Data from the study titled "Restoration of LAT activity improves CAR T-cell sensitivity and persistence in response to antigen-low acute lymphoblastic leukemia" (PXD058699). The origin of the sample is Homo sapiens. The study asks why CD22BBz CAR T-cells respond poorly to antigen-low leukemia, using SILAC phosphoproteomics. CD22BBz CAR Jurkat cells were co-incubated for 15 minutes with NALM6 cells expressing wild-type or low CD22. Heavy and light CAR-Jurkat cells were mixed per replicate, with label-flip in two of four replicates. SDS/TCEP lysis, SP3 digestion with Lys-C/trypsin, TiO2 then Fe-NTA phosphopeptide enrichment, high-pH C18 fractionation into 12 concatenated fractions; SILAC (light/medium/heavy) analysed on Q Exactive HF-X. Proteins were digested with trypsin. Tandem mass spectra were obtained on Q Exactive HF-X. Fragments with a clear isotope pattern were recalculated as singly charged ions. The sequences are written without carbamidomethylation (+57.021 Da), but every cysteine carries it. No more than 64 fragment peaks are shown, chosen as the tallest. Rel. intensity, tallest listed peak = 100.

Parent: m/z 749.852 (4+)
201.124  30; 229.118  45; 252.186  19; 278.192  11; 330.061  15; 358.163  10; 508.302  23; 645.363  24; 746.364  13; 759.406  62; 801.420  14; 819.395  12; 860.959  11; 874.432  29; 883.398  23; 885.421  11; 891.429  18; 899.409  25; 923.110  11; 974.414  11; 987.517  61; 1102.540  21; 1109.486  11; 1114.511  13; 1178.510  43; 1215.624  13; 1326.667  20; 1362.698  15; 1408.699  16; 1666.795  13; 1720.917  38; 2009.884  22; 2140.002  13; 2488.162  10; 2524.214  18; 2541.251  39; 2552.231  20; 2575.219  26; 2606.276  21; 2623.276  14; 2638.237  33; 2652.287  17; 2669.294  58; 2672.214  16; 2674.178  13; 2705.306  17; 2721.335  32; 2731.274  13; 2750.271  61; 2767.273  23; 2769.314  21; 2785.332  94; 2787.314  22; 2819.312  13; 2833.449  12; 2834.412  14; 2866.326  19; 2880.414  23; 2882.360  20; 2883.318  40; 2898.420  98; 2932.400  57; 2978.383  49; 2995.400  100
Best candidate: LPPSFPGNK[Lactyl]DELMQHMDEVNDELIR (long shot, 30%)
Assigned peaks: 759.406 = y6 | 987.517 = y8 | 2883.318 = y24 | 645.363 = y5 | 2009.884 = b17 | 1102.540 = y9 | 2866.326 = y24-NH3 | 2672.214 = y22-NH3